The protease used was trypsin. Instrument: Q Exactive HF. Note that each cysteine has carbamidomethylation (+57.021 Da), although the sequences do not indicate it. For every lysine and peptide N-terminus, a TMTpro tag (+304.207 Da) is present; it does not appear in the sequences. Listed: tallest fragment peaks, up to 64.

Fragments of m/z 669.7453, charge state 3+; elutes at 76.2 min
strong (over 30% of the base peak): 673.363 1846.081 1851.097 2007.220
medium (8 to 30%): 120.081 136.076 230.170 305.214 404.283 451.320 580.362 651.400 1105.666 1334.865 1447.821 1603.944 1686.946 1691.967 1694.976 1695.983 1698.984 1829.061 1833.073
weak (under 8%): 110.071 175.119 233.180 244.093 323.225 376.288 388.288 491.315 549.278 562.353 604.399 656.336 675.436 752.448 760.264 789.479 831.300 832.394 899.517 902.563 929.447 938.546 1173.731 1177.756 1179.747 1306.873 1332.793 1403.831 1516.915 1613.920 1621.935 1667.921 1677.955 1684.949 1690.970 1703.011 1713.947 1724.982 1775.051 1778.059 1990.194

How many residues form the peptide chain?
13 residues long.

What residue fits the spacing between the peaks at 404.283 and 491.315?
Observed difference: 87.032. Matching residue: serine (S). Residue mass: 87.032.

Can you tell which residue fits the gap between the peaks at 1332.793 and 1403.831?
That is a gap of 71.038, so it matches alanine (A) (residue mass 71.037).

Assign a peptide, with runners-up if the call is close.
VSLANLKPSLNSR
Posterior probability: 99%
Other contenders: none

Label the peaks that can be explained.
2007.220  prec
673.363  y6
1603.944  y12
1334.865  b7
404.283  b1
305.214  intact tag
1105.666  y7
789.479  b5
1332.793  y9
675.436  b4
175.119  y1
1403.831  y10
491.315  b2
604.399  b3
902.563  b6
1516.915  y11
656.336  y6-17
376.288  a1
1306.873  a7

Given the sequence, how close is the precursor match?
Theoretical m/z 669.7451; mass error +0.4 ppm.

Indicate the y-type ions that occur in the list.
y1, y6, y7, y9, y10, y11 and y12.

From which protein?
Large ribosomal subunit protein uL15m (Mrpl15, A6JFJ5), residues 21 to 33.